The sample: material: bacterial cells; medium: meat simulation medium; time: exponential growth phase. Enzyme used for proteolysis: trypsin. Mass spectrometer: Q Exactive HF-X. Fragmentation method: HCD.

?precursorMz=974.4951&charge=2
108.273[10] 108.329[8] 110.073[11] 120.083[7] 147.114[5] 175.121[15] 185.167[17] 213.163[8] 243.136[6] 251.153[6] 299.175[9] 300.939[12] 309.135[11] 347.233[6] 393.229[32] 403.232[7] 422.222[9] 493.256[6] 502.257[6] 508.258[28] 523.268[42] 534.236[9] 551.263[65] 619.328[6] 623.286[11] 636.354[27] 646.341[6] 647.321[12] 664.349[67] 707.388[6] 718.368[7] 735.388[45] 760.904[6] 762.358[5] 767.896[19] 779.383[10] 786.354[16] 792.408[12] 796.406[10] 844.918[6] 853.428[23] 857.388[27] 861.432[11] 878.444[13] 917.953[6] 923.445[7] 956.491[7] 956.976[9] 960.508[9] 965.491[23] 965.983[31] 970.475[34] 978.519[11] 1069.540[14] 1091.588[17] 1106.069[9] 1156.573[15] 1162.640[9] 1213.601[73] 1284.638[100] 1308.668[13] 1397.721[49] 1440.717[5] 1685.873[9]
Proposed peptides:
  LENGHLAGSVLAYDDAFR 99%
Error: +13.9 ppm | Bonds covered: 16 of 17 | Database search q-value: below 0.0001 | Measured neutral mass: 1946.976 Da
Fragment matches: y12 (1284.638); y11 (1213.601); b6 (664.349); b5 (551.263); y13 (1397.721); b7 (735.388); a5 (523.268); y8 (970.475); y3 (393.229); p-NH3 2+ (965.983); y4 (508.258); y7 (857.388); a6 (636.354); y16 2+ (853.428); p-H2O 2+ (965.491); y14 2+ (767.896); internal VL-CO (185.167); b11 (1091.588); y6 (786.354); y10 (1156.573); y1 (175.121); y9 (1069.540); b13-NH3 (1308.668); b8 (792.408); b6-NH3 (647.321); b10 (978.519); y5 (623.286); internal NGH (309.135); b9-H2O (861.432); imm. H (110.073); y15 2+ (796.406); internal NGHL (422.222); b5-NH3 (534.236); b10-H2O (960.508); b12 (1162.640); internal VL (213.163); imm. F (120.083); b2 (243.136); b6-H2O (646.341); y17 2+ (917.953); internal HL (251.153); a7 (707.388); y16-NH3 2+ (844.918); b14 (1440.717)